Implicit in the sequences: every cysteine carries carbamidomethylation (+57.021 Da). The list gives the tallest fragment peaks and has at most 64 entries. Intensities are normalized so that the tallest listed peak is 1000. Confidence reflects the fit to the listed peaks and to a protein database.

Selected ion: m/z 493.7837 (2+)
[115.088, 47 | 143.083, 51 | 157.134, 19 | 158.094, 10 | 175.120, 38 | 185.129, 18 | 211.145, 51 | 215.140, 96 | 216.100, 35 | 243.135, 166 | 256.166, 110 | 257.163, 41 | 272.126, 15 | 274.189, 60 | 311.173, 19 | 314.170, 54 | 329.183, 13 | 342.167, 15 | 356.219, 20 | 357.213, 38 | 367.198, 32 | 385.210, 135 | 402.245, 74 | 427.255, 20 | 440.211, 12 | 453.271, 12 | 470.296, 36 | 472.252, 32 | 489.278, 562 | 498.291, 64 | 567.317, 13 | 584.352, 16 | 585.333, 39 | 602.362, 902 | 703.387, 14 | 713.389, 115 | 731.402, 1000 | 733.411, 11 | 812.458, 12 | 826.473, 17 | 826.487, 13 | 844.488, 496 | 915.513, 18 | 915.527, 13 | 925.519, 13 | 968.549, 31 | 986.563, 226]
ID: AALELSQVR
Reliability: 99%
Formula: C42H75N13O14; Calculated monoisotopic mass: 985.5556 Da; Share of listed intensity explained: 96%; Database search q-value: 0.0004; Order taken from the database: none
What each peak is:
175.120: y1+
274.189: y2+
402.245: y3+
489.278: y4+
602.362: y5+
731.402: y6+
844.488: y7+
915.527: y8+
143.083: b2+
256.166: b3+
385.210: b4+
498.291: b5+
585.333: b6+
713.389: b7+
812.458: b8+
158.094: y1-NH3+
257.163: y2-NH3+
472.252: y4-NH3+
584.352: y5-H2O+
826.473: y7-H2O+
367.198: b4-H2O+
567.317: b6-H2O+
115.088: a2+
357.213: a4+
470.296: a5+
986.563: prec+
157.134: AL-CO internal
185.129: AL internal
215.140: LE-CO internal
216.100: SQ internal
243.135: LE internal
311.173: LSQ-H2O internal
314.170: ALE internal
329.183: LSQ internal
356.219: LEL internal
427.255: ALEL internal

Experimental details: This one is from Taenia hydatigena. Proteolysis was carried out with trypsin. The spectra were recorded on TripleTOF 5600.